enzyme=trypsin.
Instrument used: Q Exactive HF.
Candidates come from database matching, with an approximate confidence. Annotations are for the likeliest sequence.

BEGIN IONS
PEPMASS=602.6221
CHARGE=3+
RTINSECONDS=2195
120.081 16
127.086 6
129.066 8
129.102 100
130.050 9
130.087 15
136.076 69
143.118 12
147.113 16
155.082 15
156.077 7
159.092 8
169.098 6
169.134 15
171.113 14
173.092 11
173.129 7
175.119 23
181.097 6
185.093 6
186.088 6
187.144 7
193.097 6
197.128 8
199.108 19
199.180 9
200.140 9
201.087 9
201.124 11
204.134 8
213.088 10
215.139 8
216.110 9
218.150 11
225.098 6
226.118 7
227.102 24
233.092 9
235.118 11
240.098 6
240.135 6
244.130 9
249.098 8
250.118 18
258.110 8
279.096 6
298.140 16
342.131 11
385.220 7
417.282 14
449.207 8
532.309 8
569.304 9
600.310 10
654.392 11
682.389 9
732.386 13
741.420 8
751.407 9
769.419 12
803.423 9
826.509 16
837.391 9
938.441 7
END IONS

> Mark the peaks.
147.113: y1 +K | 218.150: y2 +A | 417.282: y4 +AK | 532.309: y5 +D | 732.386: y7 +EA | 803.423: y8 +A | 171.113: b2 +LG | 449.207: b4 +YD | 129.102: y1-18 | 130.087: y1-17 | 200.140: y2-18 | 201.124: y2-17 | 143.118: a2 | 258.110: internal ADA | 298.140: internal PEA | 342.131: internal DPE | 136.076: immonium Y

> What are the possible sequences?
  LGYDPEAEQAEADAKAK	99%
Likely co-fragmented peptide: LRDPSLSPTGSDTSSVGK, charge 3, m/z 601.97; its peaks: 204.134: y2 | 385.220: b3 | 569.304: b5 | 682.389: b6 | 769.419: b7 | 837.391: y9 | 938.441: y10